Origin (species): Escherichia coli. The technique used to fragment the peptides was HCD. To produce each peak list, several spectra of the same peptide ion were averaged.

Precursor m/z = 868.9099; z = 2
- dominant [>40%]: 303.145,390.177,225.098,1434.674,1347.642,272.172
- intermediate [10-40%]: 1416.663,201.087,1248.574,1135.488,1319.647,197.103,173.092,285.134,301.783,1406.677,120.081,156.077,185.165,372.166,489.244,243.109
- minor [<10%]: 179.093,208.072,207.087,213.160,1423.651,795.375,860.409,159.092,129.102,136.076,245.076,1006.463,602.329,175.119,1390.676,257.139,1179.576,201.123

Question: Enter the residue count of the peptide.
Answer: It contains 14 residues.

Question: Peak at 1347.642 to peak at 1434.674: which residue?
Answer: gap=87.032; residue=serine (S); residue mass=87.032

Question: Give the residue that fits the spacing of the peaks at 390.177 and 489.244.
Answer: The interval measures 99.067 and matches valine (V), residue mass 99.068.

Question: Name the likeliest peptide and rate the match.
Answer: AELDEYREELVSHF (confidence 99%)

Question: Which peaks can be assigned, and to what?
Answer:
y2	303.145
y3	390.177
y4	489.244
y5	602.329
y7	860.409
y9	1179.576
y11	1423.651
b2	201.087
b9	1135.488
b10	1248.574
b11	1347.642
b12	1434.674
y2-H2O	285.134
y3-H2O	372.166
b12-H2O	1416.663
a2	173.092
a11	1319.647
a12	1406.677
int(LV-CO)	185.165
int(SH-CO)	197.103
int(SH-H2O)	207.087
int(LV)	213.160
int(SH)	225.098
int(DE)	245.076
immonium F	120.081
immonium Y	136.076

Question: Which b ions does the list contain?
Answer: b2, b9, b10, b11 and b12.

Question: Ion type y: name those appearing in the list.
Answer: y2, y3, y4, y5, y7, y9 and y11.